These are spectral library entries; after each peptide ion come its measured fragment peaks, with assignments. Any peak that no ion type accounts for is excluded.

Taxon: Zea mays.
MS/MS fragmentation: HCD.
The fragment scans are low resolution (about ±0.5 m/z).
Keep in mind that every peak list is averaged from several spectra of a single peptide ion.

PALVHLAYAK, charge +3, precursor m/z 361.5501
mz=136.04; h=1.00; label=imm Y
mz=282.26; h=0.53; label=b3
mz=169.08; h=0.49; label=b2
mz=147.15; h=0.46; label=y1
mz=130.10; h=0.42; label=y1-NH3
mz=218.21; h=0.39; label=y2
mz=381.30; h=0.38; label=y3 or b4
mz=141.18; h=0.37; label=a2
mz=518.35; h=0.35; label=b5
mz=351.81; h=0.33; label=b7²⁺ or y6²⁺
mz=201.18; h=0.31; label=y2-NH3
mz=452.33; h=0.29; label=y4
mz=565.40; h=0.23; label=y5
mz=316.32; h=0.21; label=b6²⁺
mz=702.54; h=0.18; label=y6 or b7
mz=200.17; h=0.12; label=y2-H2O
Probability: 0.99

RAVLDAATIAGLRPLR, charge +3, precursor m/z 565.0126
mz=559.49; h=1.00; label=parent-H2O³⁺
mz=570.03; h=0.58; label=y11²⁺
mz=769.15; h=0.44; label=y15²⁺
mz=555.46; h=0.42; label=b5
mz=765.60; h=0.41; label=y7-NH3
mz=175.16; h=0.35; label=y1
mz=694.57; h=0.34; label=b14-H2O²⁺ or y6-NH3
mz=798.54; h=0.33; label=b8
mz=760.21; h=0.30; label=b15²⁺ or y15-H2O²⁺
mz=697.50; h=0.23; label=b7
mz=626.47; h=0.21; label=b6
mz=780.55; h=0.18; label=b8-H2O
mz=733.70; h=0.18; label=y14²⁺
mz=385.41; h=0.17; label=y3
mz=655.06; h=0.13; label=b13²⁺
mz=703.41; h=0.12; label=b14²⁺
mz=684.15; h=0.12; label=y13²⁺
mz=157.16; h=0.11; label=y1-H2O
mz=878.66; h=0.10; label=y8-NH3
mz=766.55; h=0.10; label=y7-NH3 13C
mz=782.65; h=0.09; label=y7
mz=390.81; h=0.09; label=b8-H2O²⁺
mz=799.57; h=0.08; label=b8 13C
mz=781.58; h=0.08; label=b8-H2O 13C
mz=669.51; h=0.07; label=a7
mz=538.45; h=0.07; label=b5-NH3
mz=711.65; h=0.07; label=y6
mz=211.19; h=0.07; label=b2-NH3
mz=556.41; h=0.07; label=b5 13C
mz=979.74; h=0.07; label=y9-NH3
mz=698.52; h=0.06; label=b7 13C
mz=637.48; h=0.06; label=y5-NH3
mz=447.40; h=0.06; label=b9-H2O²⁺
mz=911.68; h=0.06; label=b9
Probability: 0.99